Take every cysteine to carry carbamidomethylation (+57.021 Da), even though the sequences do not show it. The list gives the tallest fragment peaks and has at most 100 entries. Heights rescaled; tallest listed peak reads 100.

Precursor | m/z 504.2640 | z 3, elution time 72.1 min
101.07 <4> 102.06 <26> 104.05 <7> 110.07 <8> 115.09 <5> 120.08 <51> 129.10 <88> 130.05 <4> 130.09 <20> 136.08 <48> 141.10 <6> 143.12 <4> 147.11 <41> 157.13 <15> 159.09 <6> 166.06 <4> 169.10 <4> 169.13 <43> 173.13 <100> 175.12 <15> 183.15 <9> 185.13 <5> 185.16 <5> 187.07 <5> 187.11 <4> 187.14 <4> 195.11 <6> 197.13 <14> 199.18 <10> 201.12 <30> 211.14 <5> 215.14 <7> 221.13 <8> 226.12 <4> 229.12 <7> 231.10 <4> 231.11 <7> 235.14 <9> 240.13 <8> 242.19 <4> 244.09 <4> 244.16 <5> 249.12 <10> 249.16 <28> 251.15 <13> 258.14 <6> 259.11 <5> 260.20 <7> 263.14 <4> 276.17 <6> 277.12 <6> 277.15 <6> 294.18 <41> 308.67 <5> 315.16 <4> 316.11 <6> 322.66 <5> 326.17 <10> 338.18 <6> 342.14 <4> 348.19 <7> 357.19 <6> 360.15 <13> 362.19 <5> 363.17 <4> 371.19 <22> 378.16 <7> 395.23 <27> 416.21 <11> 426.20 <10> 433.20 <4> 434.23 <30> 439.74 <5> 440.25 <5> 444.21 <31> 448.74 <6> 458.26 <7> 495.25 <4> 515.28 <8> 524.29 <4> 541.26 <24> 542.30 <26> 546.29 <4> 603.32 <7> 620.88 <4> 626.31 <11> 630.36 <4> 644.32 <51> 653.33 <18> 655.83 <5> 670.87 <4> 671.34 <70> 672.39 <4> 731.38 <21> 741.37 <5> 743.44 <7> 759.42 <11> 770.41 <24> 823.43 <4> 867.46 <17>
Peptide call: SLKEGEPVEFTFK [0.99]
PTMs: none; Formula: C70H107N15O22; Explained intensity: 69%; Bond coverage: 10 of 12; Residues whose order the peaks leave open: S1-L2, K3-E4
Ion assignments: 147.11 -> y1, 294.18 -> y2, 395.23 -> y3, 542.30 -> y4, 671.34 -> y5, 770.41 -> y6, 867.46 -> y7, 434.23 -> y7 2+, 655.83 -> y11 2+, 201.12 -> b2, 458.26 -> b4, 515.28 -> b5, 258.14 -> b5 2+, 644.32 -> b6, 322.66 -> b6 2+, 741.37 -> b7, 371.19 -> b7 2+, 129.10 -> y1-H2O, 130.09 -> y1-NH3, 276.17 -> y2-H2O, 277.15 -> y2-NH3, 524.29 -> y4-H2O, 263.14 -> y4-NH3 2+, 653.33 -> y5-H2O, 440.25 -> b4-H2O, 626.31 -> b6-H2O, 362.19 -> b7-H2O 2+, 173.13 -> a2, 169.13 -> int PV-CO, 187.07 -> int EG, 197.13 -> int PV, 221.13 -> int FT-CO, 229.12 -> int VE, 231.11 -> int FT-H2O, 242.19 -> int LK, 249.12 -> int FT, 259.11 -> int EF-H2O, 277.12 -> int EF, 315.16 -> int KEG, 316.11 -> int EGE, 326.17 -> int EPV, 360.15 -> int EFT-H2O, 378.16 -> int EFT, 444.21 -> int KEGE, 102.06 -> imm E, 120.08 -> imm F

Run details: The sample originates from Homo sapiens. Sample conditions: method: strong cation exchange fractionation; extract: strong cation exchange peptide fraction; fraction: SCX fraction 5. Protein digestion was performed with trypsin. Note that fragmentation was by HCD.